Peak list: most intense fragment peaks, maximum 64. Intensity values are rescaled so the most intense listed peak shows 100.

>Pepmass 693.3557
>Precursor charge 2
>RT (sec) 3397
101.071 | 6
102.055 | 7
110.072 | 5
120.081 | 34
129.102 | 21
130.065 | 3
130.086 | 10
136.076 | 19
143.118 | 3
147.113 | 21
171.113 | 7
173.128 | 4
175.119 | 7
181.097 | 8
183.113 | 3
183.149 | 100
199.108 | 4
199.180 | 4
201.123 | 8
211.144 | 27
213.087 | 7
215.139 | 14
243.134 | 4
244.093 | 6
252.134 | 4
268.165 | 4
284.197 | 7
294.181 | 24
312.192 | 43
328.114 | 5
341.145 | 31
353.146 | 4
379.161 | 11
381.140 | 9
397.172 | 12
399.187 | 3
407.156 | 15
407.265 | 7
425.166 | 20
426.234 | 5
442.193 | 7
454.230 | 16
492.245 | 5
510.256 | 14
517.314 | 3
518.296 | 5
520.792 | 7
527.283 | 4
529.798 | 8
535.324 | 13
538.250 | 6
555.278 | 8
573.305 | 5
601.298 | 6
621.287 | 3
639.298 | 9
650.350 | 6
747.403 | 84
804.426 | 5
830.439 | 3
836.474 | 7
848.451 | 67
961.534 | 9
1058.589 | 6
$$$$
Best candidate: [Gln->pyro-Glu]-QDTPITPDQLFK (99%)
Chemical formula: C63H96N14O21 | Calculated mass: 1384.6874 Da | Precursor error: +6.8 ppm | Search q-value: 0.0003 | Source protein: Transcription termination/antitermination protein NusA (nusA, A3DE47) | Protein positions: 363-374 | Species: Acetivibrio thermocellus | Precursor neutral mass: 1384.697 Da
Labelled peaks: PI-CO internal (183.149) | y6+ (747.403) | y7+ (848.451) | TPI internal (312.192) | Imm-F (120.081) | PDQ internal (341.145) | PI internal (211.144) | y2+ (294.181) | y1-H2O+ (129.102) | y1+ (147.113) | b4+ (425.166) | PDQL internal (454.230) | b4-H2O+ (407.156) | IT internal (215.139) | a5+ (510.256) | y4+ (535.324) | a4+ (397.172) | y1-NH3+ (130.086) | y8+ (961.534) | b6+ (639.298) | y9++ (529.798) | TP-H2O internal (181.097) | TP-CO internal (171.113) | y3+ (407.265) | TPDQ internal (442.193) | y9-H2O++ (520.792) | PD internal (213.087) | b5+ (538.250) | PDQLF internal (601.298) | y9+ (1058.589) | Imm-Q (101.071) | DQ internal (244.093) | y5+ (650.350) | b3+ (328.114) | y4-NH3+ (518.296) | TP internal (199.108) | y4-H2O+ (517.314) | y7-H2O+ (830.439) | b6-H2O+ (621.287)

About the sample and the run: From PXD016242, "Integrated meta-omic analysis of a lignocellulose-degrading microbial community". Peptides were produced with trypsin as the protease. MS instrument: Q Exactive | fragmentation: HCD.